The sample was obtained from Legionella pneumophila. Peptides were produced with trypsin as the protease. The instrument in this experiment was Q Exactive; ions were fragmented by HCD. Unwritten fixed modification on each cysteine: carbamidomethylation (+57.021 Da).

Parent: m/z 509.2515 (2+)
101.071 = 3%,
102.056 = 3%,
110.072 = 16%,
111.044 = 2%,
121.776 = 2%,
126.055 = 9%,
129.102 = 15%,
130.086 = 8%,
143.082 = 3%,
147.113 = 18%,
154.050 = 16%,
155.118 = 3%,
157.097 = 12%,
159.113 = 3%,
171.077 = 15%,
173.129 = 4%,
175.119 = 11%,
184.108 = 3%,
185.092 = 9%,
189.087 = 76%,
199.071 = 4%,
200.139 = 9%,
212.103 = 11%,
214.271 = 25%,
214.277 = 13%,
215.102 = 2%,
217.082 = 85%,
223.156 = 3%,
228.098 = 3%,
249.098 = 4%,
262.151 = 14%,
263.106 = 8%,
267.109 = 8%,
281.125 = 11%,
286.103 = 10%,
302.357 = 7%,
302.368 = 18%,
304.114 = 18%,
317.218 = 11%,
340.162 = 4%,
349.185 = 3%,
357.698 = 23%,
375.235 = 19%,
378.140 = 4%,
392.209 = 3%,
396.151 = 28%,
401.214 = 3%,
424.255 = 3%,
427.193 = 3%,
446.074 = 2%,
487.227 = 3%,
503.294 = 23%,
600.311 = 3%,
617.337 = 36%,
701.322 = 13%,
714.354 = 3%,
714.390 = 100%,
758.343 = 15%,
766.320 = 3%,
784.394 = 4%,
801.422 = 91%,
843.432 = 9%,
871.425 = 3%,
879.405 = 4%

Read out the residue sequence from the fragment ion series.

With m/z 509.2515 and charge 2+, the precursor has a neutral mass of 1016.488 Da.

Here is the y series, read from the C-terminus and starting from water plus a proton (19.018):
y1 175.119: +156.101 = R
y2 262.151: +87.032 = S
y3 375.235: +113.084 = L/I
y4 503.294: +128.059 = Q
y5 617.337: +114.043 = N
y6 714.390: +97.053 = P
y7 801.422: +87.032 = S
From: last y ion; to: whole peptide (MH+); difference: 216.07 = a gap that fits D + T, or E + S (order open)

b ladder from the N-terminus, baseline proton = 1.007:
b2 217.082: +216.075 = a gap that fits D + T, or E + S (order open)
b3 304.114: +87.032 = S

That gives [216.075 Da]SPNQLSR; these steps do not settle the rest. Each L may be isoleucine.

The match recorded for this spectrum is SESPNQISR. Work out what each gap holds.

SE weighs 216.075, for the gap of 216.075.
Calculated mass 1016.489 Da; observed 1016.488 Da.

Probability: 99%
Identified fragments: y6+ at 714.390 | y7+ at 801.422 | b2+ at 217.082 | a2+ at 189.087 | y5+ at 617.337 | y6++ at 357.698 | y4+ at 503.294 | y3+ at 375.235 | b3+ at 304.114 | y2+ at 262.151 | internal SP-CO at 157.097 | y1+ at 175.119 | internal PN at 212.103 | b3-H2O+ at 286.103 | internal SP at 185.092 | internal PNQ at 340.162 | y7-NH3+ at 784.394 | b2-H2O+ at 199.071 | internal SPNQ at 427.193 | y7++ at 401.214 | y5-NH3+ at 600.311 | internal PN-CO at 184.108 | y7-H2O++ at 392.209 | immonium E at 102.056 | y6-NH3++ at 349.185 | immonium Q at 101.071